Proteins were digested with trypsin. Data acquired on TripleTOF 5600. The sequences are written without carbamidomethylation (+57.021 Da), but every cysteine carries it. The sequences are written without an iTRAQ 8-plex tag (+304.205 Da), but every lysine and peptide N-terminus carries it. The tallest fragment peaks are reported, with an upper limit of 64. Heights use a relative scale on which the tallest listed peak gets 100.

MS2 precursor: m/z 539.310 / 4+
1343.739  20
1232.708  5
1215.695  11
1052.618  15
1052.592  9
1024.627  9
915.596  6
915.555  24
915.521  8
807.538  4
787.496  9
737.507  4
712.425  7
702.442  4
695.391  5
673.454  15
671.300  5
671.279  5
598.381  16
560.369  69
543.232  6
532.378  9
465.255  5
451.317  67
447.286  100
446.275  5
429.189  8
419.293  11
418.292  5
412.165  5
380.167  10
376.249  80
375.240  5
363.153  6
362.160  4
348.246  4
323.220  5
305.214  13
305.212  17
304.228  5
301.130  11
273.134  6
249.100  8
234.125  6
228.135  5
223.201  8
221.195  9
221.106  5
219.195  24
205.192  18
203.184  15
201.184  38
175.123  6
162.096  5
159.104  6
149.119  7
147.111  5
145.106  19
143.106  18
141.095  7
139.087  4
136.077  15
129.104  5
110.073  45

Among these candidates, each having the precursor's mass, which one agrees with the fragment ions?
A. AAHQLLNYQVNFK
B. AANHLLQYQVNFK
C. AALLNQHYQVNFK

C: AALLNQHYQVNFK. How many b and y ions match? 8 for A, 8 for B and 11 for C.

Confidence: 99%
Matched peaks:
110.07,Imm-H
136.08,Imm-Y
228.14,internal LN
273.13,internal HY-CO
301.13,internal HY
305.21,cleaved tag
376.25,b1
380.17,internal NQH
419.29,a2
429.19,internal QHY
447.29,b2
451.32,y1
532.38,a3
543.23,internal NQHY
560.37,b3
598.38,y2
673.45,b4
712.43,y3
787.50,b5
915.56,b6
1052.62,b7
1343.74,b9